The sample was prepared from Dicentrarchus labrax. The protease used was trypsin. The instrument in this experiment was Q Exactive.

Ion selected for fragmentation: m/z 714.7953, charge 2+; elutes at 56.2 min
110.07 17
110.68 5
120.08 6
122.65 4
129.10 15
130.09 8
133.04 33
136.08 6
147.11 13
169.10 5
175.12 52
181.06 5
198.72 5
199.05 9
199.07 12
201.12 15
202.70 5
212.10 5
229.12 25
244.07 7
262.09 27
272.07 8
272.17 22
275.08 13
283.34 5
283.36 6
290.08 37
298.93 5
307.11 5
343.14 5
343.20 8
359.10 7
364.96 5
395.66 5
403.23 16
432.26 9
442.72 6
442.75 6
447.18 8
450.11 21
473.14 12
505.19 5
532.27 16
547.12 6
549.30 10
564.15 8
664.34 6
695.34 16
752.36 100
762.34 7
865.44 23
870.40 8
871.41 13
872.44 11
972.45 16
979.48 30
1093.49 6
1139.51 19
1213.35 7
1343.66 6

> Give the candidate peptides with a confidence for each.
* C[+57.0215]EC[+57.0215]NIGYELDR (prob. 0.99)

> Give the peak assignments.
133.04 is a1; 136.08 is imm. Y; 175.12 is y1; 201.12 is int LD-CO; 229.12 is int LD; 262.09 is a2; 272.07 is b2-H2O; 275.08 is int C[+57.0215]N; 290.08 is b2; 403.23 is y3; 450.11 is b3; 532.27 is y4; 547.12 is b4-NH3; 564.15 is b4; 695.34 is y5; 752.36 is y6; 865.44 is y7; 979.48 is y8; 1139.51 is y9

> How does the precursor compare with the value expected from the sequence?
The error is -3.4 ppm relative to the theoretical m/z of 714.7978.

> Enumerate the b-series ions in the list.
b2, b3 and b4.

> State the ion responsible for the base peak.
The identity of the m/z 752.36 peak is y6: the last 6 residues (GYELDR), charge 1+.

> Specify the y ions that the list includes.
y1, y3, y4, y5, y6, y7, y8 and y9.